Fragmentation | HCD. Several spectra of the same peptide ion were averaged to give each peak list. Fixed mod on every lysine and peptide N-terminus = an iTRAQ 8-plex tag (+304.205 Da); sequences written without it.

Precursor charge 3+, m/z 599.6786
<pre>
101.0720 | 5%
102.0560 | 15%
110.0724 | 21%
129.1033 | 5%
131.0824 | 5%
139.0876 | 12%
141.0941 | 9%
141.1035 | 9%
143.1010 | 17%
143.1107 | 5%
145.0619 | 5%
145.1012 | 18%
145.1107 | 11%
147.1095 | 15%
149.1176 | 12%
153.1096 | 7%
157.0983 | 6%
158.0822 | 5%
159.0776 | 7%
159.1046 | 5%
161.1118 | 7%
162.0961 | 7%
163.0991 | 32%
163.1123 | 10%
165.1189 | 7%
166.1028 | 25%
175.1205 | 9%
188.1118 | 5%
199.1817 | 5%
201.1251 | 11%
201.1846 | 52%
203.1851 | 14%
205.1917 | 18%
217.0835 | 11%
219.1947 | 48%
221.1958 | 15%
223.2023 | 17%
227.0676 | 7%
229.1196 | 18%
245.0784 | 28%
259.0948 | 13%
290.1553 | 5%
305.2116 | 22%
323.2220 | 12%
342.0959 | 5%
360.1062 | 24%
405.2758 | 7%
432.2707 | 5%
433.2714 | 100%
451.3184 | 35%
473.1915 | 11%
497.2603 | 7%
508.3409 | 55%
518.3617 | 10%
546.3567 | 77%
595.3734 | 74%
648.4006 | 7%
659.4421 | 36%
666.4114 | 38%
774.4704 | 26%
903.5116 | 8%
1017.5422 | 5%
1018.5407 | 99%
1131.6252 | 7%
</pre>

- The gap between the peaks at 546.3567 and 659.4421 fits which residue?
  Observed difference: 113.0854. Matching residue: leucine or isoleucine (L/I). Residue mass: 113.0841.

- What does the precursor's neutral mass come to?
  (m/z − 1.00728) × 3 = 1796.014 Da.

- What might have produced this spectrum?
  1) QIIDEDLASGK: very high

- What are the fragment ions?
  451.3184 [y1], 508.3409 [y2], 595.3734 [y3], 666.4114 [y4], 433.2714 [b1], 546.3567 [b2], 659.4421 [b3], 774.4704 [b4], 903.5116 [b5], 1018.5407 [b6], 1131.6252 [b7], 648.4006 [y4-H2O], 405.2758 [a1], 518.3617 [a2], 131.0824 [internal-AS-CO], 145.0619 [internal-SG], 159.0776 [internal-AS], 201.1251 [internal-ID-CO], 217.0835 [internal-DE-CO], 227.0676 [internal-DE-H2O], 229.1196 [internal-ID], 245.0784 [internal-DE], 342.0959 [internal-DED-H2O], 360.1062 [internal-DED], 473.1915 [internal-IDED], 101.0720 [immonium Q], 102.0560 [immonium E], 305.2116 [whole tag]

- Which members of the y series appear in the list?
  y1, y2, y3 and y4.